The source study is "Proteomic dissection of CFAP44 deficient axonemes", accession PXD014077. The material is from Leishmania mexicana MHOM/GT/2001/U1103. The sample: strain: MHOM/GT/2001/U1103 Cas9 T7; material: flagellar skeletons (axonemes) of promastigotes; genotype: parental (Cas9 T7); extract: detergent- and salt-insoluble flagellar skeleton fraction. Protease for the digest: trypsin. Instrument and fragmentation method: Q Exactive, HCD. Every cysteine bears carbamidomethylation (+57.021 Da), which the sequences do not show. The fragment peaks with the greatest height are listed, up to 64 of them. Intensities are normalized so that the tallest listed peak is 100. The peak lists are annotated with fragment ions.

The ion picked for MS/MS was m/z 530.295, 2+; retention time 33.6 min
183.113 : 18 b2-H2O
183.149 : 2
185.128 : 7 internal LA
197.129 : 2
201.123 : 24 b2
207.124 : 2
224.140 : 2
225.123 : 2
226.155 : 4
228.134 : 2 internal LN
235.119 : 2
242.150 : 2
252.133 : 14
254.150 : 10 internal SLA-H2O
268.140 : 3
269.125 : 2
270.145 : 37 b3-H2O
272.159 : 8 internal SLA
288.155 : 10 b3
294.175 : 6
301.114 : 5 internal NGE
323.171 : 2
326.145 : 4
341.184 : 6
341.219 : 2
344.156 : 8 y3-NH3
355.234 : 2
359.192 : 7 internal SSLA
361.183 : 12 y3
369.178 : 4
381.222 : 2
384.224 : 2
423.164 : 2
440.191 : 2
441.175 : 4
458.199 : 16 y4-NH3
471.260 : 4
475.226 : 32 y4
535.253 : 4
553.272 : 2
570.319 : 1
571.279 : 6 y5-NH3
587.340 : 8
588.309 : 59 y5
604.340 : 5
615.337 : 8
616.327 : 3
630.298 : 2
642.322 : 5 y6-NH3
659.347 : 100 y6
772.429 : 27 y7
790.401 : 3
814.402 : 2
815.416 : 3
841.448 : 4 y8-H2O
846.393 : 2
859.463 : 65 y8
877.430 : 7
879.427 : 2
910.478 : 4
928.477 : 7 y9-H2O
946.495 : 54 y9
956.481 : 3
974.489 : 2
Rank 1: LSSLALNGER (0.99)
Mods: none
Formula: C44H78N14O16
Stretches of unproven order: G8-R10